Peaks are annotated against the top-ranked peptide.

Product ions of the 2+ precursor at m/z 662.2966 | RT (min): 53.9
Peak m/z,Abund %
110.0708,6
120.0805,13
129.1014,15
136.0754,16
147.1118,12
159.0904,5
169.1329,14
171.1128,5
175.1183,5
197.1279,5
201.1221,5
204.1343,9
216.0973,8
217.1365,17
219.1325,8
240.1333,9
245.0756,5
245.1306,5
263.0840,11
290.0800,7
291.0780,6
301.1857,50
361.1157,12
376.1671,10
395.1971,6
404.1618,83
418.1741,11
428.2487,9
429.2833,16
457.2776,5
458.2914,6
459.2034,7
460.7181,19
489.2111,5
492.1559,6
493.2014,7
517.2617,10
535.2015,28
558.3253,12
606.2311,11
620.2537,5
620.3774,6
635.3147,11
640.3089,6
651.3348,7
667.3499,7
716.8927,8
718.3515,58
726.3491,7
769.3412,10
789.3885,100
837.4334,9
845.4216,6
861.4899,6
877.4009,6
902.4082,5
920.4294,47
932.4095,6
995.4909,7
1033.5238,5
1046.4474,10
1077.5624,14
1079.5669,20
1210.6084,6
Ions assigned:
120.0805,imm(F)
129.1014,y1-H2O
147.1118,y1
204.1343,y2
217.1365,internal LM-CO
245.1306,internal LM
263.0840,a2
290.0800,internal C[Carbamidomethyl]E
291.0780,b2
301.1857,y3
361.1157,internal AC[Carbamidomethyl]E
376.1671,a3
395.1971,y7^2+
404.1618,b3
418.1741,internal C[Carbamidomethyl]EK
429.2833,y4
460.7181,y8^2+
489.2111,internal AC[Carbamidomethyl]EK
492.1559,internal MAC[Carbamidomethyl]E
517.2617,y9^2+
535.2015,b4
558.3253,y5
606.2311,b5
718.3515,y6
789.3885,y7
902.4082,y8-H2O
920.4294,y8
1033.5238,y9
Ranking:
  C[Pyro-carbamidomethyl]FLMAC[Carbamidomethyl]EKPGK (more likely than not)

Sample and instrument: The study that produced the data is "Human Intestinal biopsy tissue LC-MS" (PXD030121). The analysed material came from Homo sapiens. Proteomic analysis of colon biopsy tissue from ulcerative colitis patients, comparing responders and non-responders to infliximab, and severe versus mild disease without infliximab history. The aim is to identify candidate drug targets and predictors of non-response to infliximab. Recorded for this sample: material: colon biopsy tissue; clinical group: severe ulcerative colitis; treatment: none (no infliximab history). The enzyme used for digestion was trypsin. Fragmentation was carried out by HCD, with Orbitrap Exploris 480 as the instrument.